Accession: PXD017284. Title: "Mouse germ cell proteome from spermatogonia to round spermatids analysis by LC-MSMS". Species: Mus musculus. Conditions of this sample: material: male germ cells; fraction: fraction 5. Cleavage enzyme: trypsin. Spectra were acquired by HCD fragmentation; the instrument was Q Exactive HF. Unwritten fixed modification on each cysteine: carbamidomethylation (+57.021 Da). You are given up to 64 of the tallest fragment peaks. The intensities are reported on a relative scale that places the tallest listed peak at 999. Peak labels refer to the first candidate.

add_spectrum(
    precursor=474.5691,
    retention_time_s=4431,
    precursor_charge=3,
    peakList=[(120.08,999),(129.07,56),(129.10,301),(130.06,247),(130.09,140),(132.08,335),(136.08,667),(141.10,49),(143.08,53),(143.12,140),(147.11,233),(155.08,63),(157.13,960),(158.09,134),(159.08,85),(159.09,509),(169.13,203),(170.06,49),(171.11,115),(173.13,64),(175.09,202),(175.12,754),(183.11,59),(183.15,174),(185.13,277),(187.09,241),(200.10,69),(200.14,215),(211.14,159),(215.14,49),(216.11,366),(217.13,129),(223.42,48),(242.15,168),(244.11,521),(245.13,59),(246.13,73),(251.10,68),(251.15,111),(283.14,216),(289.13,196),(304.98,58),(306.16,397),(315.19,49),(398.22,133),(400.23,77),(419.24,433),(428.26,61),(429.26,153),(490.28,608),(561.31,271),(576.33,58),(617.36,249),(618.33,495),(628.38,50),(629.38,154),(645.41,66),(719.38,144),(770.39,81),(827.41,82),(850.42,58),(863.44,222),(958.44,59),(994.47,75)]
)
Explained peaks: 175.12 is y1 +R, 306.16 is y2 +M, 419.24 is y3 +L, 490.28 is y4 +A, 561.31 is y5 +A, 618.33 is y6 +G, 719.38 is y7 +T, 863.44 is y9 +GS, 994.47 is y10 +M, 185.13 is b2 +AL, 242.15 is b3 +G, 158.09 is y1-NH3, 289.13 is y2-NH3, 157.13 is a2, 129.07 is int(GA), 143.08 is int(AA), 143.12 is int(LG-CO), 159.08 is int(TG), 171.11 is int(LG), 200.10 is int(GAA), 216.11 is int(GW-CO), 217.13 is int(LM-CO), 244.11 is int(GW), 245.13 is int(LM), 159.09 is imm(W)
Proposed peptides:
#1 ALGWMGSTGAALMR: confident, 99%
Chemical formula: C61H100N18O17S2; Share of listed intensity explained: 53%; Bond coverage: 11 of 13; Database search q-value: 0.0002; Residues whose order the peaks leave open: A1-L2, G6-S7